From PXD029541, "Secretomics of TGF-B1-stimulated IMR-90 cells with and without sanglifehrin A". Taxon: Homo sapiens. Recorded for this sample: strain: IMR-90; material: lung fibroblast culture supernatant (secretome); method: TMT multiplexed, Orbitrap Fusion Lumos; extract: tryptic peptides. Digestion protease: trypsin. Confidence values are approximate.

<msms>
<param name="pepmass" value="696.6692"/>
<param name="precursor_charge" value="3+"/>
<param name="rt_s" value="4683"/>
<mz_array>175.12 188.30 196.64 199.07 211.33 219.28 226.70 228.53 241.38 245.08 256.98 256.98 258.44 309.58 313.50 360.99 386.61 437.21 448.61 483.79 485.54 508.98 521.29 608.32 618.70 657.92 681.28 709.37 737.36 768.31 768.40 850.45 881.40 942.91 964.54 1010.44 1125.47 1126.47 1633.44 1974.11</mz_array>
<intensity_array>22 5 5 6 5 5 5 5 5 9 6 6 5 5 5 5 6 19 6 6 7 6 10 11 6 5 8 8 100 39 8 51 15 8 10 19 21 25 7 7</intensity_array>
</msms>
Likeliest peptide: (tmtpro)-SESELIDELSEDFDR
Estimated confidence: confident
Close rivals: n/a
Mods: a TMTpro tag on the N-terminus | Calculated monoisotopic mass: 2086.9867 Da | Mass error: -0.5 ppm | Bonds covered: 11 of 14 | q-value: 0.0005 | Protein: Calpastatin (CAST, P20810) | Precursor neutral mass: 2086.986 Da | Residues whose order the peaks leave open: S1-E2, E11-D12, F13-D14
Peaks accounted for: 175.12 = y1; 245.08 = int(DE); 437.21 = y3; 521.29 = b2; 608.32 = b3; 681.28 = y5; 709.37 = a4; 737.36 = b4; 768.31 = y6; 850.45 = b5; 881.40 = y7; 1010.44 = y8; 1125.47 = y9; 1126.47 = y9 M+1